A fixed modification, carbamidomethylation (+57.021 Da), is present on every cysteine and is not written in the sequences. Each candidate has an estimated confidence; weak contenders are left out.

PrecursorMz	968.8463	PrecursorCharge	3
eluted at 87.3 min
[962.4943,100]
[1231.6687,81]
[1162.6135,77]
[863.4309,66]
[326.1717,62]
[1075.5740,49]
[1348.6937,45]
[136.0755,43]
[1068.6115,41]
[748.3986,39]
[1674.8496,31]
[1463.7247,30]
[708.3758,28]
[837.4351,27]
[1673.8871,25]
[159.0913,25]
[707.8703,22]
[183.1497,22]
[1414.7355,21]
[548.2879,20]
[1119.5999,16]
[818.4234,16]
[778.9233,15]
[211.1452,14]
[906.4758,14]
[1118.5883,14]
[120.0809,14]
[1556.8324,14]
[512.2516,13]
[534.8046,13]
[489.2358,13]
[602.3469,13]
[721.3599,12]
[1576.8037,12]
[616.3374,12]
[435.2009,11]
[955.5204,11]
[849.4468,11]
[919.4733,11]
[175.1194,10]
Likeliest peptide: IPTAKPELFAYPLDWSIVDSILMER, confident
Modified residues: none
Elemental formula: C136H210N30O38S
Intensity explained: 83%
Backbone bonds with an ion: 14 of 24
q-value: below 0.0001
Organism: Homo sapiens
Order not fixed by the main ion series: I1-P2, T3-A10, S20-I21, M23-E24
Identified fragments:
m/z 175.12: y1
m/z 435.20: y3
m/z 548.29: y4
m/z 748.40: y6
m/z 863.43: y7
m/z 962.49: y8
m/z 1075.57: y9
m/z 1162.61: y10
m/z 1348.69: y11
m/z 1463.72: y12
m/z 1576.80: y13
m/z 1673.89: y14
m/z 837.44: y14 2+
m/z 211.15: b2
m/z 1068.61: b10
m/z 534.80: b10 2+
m/z 1231.67: b11
m/z 616.34: b11 2+
m/z 1556.83: b14
m/z 778.92: b14 2+
m/z 906.48: b16-H2O 2+
m/z 183.15: a2
m/z 326.17: int(PLD)
m/z 489.24: int(YPLD)
m/z 512.25: int(PLDW)
m/z 721.36: int(PELFAY)
m/z 120.08: imm. F
m/z 136.08: imm. Y
m/z 159.09: imm. W

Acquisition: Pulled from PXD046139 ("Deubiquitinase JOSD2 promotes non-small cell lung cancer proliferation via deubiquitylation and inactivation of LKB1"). Origin (species): Homo sapiens. Sample conditions: material: cell lysate affinity pull-down. enzyme=trypsin. Fragmentation: HCD; instrument: Q Exactive Plus.